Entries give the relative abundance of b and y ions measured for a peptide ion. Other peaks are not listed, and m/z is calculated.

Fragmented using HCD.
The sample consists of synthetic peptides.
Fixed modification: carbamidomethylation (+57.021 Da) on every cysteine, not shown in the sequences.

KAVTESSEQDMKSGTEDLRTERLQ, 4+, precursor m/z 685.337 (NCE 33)
147.076 24 y1
200.139 4 b2
260.160 4 y2
299.208 7 b3
416.262 8 y3
458.272 100 y7^2
515.786 3 y8^2
529.298 2 b5
555.286 3 y14^3
636.314 3 y16^3
646.352 6 y5
659.341 13 y11^2
679.329 3 y17^3
702.857 55 y12^2
703.362 35 b7
708.339 6 y18^3
737.350 11 y19^3
766.905 19 y13^2
775.029 5 b21^3
780.364 4 y20^3
814.047 14 y21^3
832.405 21 b8
847.070 7 y22^3
870.749 5 y23^3
889.939 14 y15^2
912.402 4 b17^2
915.537 4 y7
953.968 8 y16^2
1062.005 4 y18^2
1075.490 7 b10
1097.518 4 b20^2
1105.521 9 y19^2
1170.043 3 y20^2
1206.531 3 b11

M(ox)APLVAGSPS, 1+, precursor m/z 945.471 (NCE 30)
203.103 42 y2
219.080 41 b2
316.133 26 b3
418.193 10 y5
429.217 100 b4
517.262 12 y6
528.285 100 b5
599.322 64 b6
656.344 17 b7
727.398 56 y8
743.376 45 b8
840.428 4 b9

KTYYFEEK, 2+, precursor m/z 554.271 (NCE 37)
147.113 75 y1
230.150 14 b2
276.155 68 y2
393.213 11 b3
405.198 71 y3
552.266 100 y4
556.277 14 b4
703.345 14 b5
715.330 82 y5
832.388 11 b6
878.393 82 y6
961.430 21 b7
979.441 82 y7

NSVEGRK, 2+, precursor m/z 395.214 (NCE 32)
147.113 11 y1
202.082 25 b2
294.677 11 y5^2
301.151 8 b3
338.193 17 y6^2
360.235 34 y3
489.278 100 y4
588.346 58 y5
675.378 23 y6

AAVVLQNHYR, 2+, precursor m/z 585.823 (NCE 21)
143.081 13 b2
175.119 20 y1
242.150 77 b3
338.182 30 y2
341.218 54 b4
415.717 28 y6^2
454.302 23 b5
465.251 75 y7^2
475.241 16 y3
514.785 66 y8^2
550.304 15 y9^2
582.361 6 b6
589.284 44 y4
717.343 79 y5
830.427 100 y6
833.463 16 b8
929.495 57 y7
996.526 15 b9
1028.564 10 y8